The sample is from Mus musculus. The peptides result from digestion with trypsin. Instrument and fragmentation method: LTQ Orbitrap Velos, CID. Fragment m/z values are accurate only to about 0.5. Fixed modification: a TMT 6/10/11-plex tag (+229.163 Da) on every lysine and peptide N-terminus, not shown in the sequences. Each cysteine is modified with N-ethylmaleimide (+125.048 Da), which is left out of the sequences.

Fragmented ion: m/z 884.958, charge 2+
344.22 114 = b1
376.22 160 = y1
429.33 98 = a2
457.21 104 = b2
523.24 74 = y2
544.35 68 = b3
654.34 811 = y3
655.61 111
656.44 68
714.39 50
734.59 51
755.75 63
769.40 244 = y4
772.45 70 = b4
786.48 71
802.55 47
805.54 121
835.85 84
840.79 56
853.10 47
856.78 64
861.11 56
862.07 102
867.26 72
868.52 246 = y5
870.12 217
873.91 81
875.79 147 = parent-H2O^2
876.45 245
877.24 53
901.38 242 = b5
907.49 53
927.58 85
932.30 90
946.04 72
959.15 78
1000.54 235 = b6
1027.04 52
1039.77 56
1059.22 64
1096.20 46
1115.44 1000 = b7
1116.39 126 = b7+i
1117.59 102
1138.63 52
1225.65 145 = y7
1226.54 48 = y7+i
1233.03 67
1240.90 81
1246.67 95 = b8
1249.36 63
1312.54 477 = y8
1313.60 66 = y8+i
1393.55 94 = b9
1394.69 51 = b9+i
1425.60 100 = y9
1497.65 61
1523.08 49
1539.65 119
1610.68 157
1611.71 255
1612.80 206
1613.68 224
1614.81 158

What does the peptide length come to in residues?
Length: 10 residues.

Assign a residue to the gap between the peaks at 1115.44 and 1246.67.
For a gap of 131.23, the match is methionine (M), with residue mass 131.04.

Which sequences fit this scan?
NISCEVDMFK, 0.99

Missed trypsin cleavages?
The peptide contains none.